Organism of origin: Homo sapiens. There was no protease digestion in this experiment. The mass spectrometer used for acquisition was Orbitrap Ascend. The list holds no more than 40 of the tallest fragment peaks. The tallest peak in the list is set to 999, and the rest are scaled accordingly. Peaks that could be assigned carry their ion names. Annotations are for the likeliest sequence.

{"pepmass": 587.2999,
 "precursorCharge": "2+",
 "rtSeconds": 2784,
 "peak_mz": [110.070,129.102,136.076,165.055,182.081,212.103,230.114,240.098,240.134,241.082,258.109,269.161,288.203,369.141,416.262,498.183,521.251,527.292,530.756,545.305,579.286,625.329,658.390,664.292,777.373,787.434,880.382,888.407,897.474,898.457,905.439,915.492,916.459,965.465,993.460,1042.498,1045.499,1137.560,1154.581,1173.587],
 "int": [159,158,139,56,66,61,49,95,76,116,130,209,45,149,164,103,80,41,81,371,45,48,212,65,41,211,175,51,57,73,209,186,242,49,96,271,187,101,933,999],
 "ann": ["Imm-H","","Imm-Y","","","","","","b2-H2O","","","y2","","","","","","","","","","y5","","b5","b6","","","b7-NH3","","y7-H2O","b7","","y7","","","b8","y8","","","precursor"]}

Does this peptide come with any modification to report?
No.

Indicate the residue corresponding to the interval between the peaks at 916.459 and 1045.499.
The separation is 129.040, consistent with glutamate (E) at residue mass 129.043.

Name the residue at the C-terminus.
That is leucine or isoleucine (L/I).

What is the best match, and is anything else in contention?
KEYQDLQHL - 99%
Looks chimeric with: QEQEIEQRL (2+, m/z 586.80): 258.109 = b2, 288.203 = y2, 416.262 = y3, 545.305 = y4, 658.390 = y5, 787.434 = y6, 915.492 = y7